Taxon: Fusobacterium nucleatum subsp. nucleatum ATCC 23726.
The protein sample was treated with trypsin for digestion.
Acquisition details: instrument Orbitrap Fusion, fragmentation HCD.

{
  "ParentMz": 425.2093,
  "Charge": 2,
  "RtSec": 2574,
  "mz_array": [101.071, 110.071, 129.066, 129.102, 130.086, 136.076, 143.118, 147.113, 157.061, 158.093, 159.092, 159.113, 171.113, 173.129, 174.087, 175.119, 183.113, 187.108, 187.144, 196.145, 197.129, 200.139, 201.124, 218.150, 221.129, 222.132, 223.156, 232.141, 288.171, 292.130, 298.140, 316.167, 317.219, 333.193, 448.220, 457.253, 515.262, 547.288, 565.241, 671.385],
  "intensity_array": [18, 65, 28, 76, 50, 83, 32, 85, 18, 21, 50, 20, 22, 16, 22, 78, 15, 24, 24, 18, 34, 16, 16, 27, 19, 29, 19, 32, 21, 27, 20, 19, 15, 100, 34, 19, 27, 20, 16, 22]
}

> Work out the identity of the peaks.
m/z 147.113: y1 +K
m/z 333.193: y2 +W
m/z 448.220: y3 +D
m/z 547.288: y4 +V
m/z 129.102: y1-H2O
m/z 130.086: y1-NH3
m/z 316.167: y2-NH3
m/z 174.087: a2
m/z 159.092: Imm-W

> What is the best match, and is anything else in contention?
NSTVDWK - very high

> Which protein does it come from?
Autotransporter beta-domain protein (HMPREF0397_1159, D5RD74), residues 1262 to 1268.

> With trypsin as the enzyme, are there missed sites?
None were missed.

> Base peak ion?
m/z 333.193, ion y2, the last 2 residues (WK), charge 1+.